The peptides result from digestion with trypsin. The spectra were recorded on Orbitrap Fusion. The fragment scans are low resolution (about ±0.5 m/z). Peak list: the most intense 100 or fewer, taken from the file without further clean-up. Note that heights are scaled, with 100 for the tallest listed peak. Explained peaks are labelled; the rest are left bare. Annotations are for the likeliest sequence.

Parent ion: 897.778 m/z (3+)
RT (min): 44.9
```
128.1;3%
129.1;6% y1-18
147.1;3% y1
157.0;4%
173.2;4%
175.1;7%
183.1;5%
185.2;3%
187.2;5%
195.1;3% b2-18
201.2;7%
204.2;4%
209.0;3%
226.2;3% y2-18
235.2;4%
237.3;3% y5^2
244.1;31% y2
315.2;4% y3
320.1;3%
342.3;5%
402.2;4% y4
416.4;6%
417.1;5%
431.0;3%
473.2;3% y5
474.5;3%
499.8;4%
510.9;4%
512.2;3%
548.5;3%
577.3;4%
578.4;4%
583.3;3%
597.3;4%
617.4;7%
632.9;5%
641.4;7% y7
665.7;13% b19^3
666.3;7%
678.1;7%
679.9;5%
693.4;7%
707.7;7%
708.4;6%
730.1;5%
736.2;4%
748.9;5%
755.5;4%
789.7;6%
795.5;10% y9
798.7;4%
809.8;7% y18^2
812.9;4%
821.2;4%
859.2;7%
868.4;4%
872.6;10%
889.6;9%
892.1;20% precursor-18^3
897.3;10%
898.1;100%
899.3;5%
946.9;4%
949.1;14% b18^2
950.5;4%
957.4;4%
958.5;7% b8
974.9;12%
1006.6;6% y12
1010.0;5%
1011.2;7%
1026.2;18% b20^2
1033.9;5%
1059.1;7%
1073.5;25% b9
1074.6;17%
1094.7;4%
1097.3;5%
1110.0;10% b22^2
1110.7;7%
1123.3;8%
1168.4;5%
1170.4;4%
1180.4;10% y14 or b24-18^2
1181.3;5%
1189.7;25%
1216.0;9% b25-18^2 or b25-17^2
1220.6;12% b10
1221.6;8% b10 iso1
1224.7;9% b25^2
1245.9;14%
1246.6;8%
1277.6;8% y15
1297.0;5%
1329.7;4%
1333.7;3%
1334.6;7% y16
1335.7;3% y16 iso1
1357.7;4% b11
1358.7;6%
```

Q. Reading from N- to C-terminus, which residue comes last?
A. Lysine, symbol K.

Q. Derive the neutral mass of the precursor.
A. 2690.312 Da, calculated as (m/z − 1.00728) × 3.

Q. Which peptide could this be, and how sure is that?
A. VIREETMVDFHGPSSGPGPGPAASAPK
Conf.: high

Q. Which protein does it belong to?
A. Protein kinase (MSMEI_6424, I7FNL3), residues 122 to 148.

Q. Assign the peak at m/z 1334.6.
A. The peak at m/z 1334.6 belongs to y16, i.e. the last 16 residues (GPSSGPGPGPAASAPK), charge 1+.

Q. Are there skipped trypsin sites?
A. 1: after R3.

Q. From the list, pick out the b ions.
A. b8, b9, b10, b11, b18, b19, b20, b22 and b25.